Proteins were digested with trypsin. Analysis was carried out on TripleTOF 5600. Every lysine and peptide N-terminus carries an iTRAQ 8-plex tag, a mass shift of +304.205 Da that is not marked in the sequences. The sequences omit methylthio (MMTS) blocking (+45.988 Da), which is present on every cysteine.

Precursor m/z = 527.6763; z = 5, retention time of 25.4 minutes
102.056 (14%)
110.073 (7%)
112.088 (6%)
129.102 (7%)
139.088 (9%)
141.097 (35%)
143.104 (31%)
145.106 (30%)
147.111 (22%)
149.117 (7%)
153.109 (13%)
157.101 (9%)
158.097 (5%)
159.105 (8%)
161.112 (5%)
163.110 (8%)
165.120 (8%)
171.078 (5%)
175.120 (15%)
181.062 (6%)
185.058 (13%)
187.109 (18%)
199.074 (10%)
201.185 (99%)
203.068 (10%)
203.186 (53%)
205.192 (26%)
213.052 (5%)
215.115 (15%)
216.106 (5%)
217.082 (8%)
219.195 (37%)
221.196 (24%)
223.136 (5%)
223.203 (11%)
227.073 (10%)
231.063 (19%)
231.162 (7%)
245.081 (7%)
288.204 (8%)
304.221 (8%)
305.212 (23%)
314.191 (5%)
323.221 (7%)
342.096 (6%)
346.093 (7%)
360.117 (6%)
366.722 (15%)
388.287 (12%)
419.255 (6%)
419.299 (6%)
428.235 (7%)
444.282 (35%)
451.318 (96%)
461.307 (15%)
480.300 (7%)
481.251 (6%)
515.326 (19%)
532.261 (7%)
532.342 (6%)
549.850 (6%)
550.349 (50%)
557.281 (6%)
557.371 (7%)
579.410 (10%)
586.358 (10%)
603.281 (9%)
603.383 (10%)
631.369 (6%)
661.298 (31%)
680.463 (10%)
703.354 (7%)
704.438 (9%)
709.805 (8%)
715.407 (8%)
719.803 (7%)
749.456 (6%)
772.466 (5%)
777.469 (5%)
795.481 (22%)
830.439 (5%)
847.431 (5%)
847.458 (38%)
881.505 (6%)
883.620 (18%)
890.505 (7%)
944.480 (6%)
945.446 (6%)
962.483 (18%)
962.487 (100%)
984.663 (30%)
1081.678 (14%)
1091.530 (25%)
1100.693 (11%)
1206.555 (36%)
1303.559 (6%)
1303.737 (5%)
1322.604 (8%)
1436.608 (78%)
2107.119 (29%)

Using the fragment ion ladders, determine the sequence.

From precursor m/z 527.6763 and charge 5+, the neutral mass comes to 2633.345 Da.

The y series goes from the C-terminus, and its starting value is water plus a proton (19.018):
y1 451.318: +432.300 = K(+304.21)
y2 883.620: +432.302 = K(+304.21)
y3 984.663: +101.043 = T
From: last y ion; to: whole peptide (MH+); difference: 1649.69 = an unread stretch

b series, reading in from the N-terminus, initial value a proton (1.007):
b1 461.307: +460.300 = R with the terminal +304.21
b2 532.342: +71.035 = A
b3 603.383: +71.041 = A
b5 847.458: +244.075 = a gap (could be D + E, or M(+15.99) + P, in either order)
b6 962.483: +115.025 = D
b7 1091.530: +129.047 = E
b8 1206.555: +115.025 = D
b10 1436.608: +230.053 = perhaps D + D

b 1436.608 plus y 984.663 differs from the neutral mass plus two protons by 214.09 = a gap (could be D + V, in either order)

From these steps alone: RAA[244.075]DED[230.053][214.09]TKK.

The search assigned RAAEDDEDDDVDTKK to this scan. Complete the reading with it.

- ED: calculated 244.070, observed 244.075
- DD: calculated 230.054, observed 230.053
- VD: calculated 214.095, observed 214.09
Total: 2633.355 Da calculated, 2633.345 Da from the precursor.

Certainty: 0.99
Assignments: y(1) at 451.318, y(2) at 883.620, y(3) at 984.663, y(4)²⁺ at 550.349, b(1) at 461.307, b(1)²⁺ at 231.162, b(2) at 532.342, b(3) at 603.383, b(4)²⁺ at 366.722, b(5) at 847.458, b(6) at 962.483, b(7) at 1091.530, b(8) at 1206.555, b(9)²⁺ at 661.298, b(10) at 1436.608, y(4)-H2O at 1081.678, b(2)-NH3 at 515.326, b(3)-NH3 at 586.358, b(4)-NH3 at 715.407, b(5)-NH3 at 830.439, b(6)-H2O at 944.480, b(6)-NH3 at 945.446, b(9)-H2O at 1303.559, b(10)-H2O²⁺ at 709.805, E immonium at 102.056, R-NH3 immonium at 112.088, whole tag at 305.212